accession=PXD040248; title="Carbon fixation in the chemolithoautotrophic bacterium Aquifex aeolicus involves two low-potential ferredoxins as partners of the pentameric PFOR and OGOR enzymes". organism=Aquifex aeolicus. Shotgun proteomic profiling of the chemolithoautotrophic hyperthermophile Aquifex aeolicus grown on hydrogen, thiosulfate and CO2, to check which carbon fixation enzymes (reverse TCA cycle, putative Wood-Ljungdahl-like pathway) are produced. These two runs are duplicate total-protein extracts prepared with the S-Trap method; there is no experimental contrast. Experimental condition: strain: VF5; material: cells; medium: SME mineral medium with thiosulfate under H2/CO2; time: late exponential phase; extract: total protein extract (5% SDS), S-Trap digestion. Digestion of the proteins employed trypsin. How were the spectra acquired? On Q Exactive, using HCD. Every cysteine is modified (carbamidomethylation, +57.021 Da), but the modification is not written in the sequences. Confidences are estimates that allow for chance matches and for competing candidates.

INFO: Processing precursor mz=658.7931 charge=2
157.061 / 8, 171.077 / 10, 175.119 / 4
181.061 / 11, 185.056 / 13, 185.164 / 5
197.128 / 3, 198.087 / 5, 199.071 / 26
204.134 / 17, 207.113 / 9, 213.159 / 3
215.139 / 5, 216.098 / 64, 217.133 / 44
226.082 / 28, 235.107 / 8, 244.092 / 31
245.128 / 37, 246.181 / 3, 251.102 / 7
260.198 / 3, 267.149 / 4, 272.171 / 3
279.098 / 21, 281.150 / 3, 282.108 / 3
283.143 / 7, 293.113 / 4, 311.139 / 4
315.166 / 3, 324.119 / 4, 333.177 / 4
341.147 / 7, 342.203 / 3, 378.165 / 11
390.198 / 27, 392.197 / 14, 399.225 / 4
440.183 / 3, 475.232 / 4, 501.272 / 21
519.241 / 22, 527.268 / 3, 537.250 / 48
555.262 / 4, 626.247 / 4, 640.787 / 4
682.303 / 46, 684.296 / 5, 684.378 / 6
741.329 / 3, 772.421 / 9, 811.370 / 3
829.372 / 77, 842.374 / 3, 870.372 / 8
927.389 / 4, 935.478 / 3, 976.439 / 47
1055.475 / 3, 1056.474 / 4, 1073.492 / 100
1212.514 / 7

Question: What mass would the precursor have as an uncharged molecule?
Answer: Taking the proton mass 1.00728 off the m/z and then multiplying by 2 gives 1315.572 Da.

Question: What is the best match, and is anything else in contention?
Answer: NEPFFYEGEGK (firm, 99%)

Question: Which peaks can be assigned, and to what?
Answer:
204.134  y2
216.098  a2
217.133  internal PF-CO
226.082  b2-H2O
244.092  b2
245.128  internal PF
283.143  internal FY-CO
293.113  internal YE
311.139  internal FY
315.166  y3-H2O
324.119  b3-NH3
333.177  y3
341.147  b3
390.198  y4
392.197  internal PFF
440.183  internal FYE
519.241  y5
537.250  y9^2+
555.262  internal PFFY
682.303  y6
741.329  internal PFFYEG
829.372  y7
927.389  b7
976.439  y8
1055.475  y9-H2O
1056.474  y9-NH3
1073.492  y9